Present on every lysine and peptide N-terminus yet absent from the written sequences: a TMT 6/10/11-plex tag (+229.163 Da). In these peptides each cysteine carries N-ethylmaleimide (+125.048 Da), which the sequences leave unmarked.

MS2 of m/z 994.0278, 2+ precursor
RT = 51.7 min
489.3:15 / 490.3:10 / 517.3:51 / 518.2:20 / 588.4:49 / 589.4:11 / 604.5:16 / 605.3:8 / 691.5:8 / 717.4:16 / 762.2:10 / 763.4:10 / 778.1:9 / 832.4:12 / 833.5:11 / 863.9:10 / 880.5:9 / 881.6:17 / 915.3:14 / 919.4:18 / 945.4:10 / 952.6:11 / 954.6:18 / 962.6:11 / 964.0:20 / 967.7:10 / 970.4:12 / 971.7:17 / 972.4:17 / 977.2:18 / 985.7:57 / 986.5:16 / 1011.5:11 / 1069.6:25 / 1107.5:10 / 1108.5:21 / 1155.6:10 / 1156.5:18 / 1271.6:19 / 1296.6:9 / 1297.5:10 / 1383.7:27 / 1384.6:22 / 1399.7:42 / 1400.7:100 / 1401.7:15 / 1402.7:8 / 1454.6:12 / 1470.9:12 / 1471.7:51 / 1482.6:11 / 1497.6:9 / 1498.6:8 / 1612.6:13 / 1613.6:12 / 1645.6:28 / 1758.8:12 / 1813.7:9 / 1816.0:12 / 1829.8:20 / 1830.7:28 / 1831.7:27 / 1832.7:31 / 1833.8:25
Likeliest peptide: GTEAPFSGMYLNNK - very high
Precursor mass error: +6.2 ppm
Cleavages seen: 9 of 13
From protein: Methionine-R-sulfoxide reductase B2, mitochondrial (Msrb2, Q78J03)
Protein positions: 63-76
Observed mass: 1986.041 Da
Peaks accounted for: {"y2 +NK": 490.3, "y3 +N": 604.5, "y4 +L": 717.4, "y5 +Y": 880.5, "y6 +M": 1011.5, "y8 +SG": 1155.6, "y10 +PF": 1399.7, "y11 +A": 1470.9, "b3 +GTE": 517.3, "b4 +A": 588.4, "b6 +PF": 832.4, "b7 +S": 919.4, "b9 +GM": 1107.5, "b11 +YL": 1383.7, "b12 +N": 1497.6, "a3": 489.3, "b3 13C": 518.2, "b4 13C": 589.4, "b11 13C": 1384.6, "b12 13C": 1498.6}

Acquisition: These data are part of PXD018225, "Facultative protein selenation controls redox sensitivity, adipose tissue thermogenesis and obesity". Sample organism: Mus musculus. Proteolysis was carried out with trypsin. Peptides were fragmented with CID and the spectra were recorded on LTQ Orbitrap Velos. MS2 resolution: low (0.5 m/z tolerance).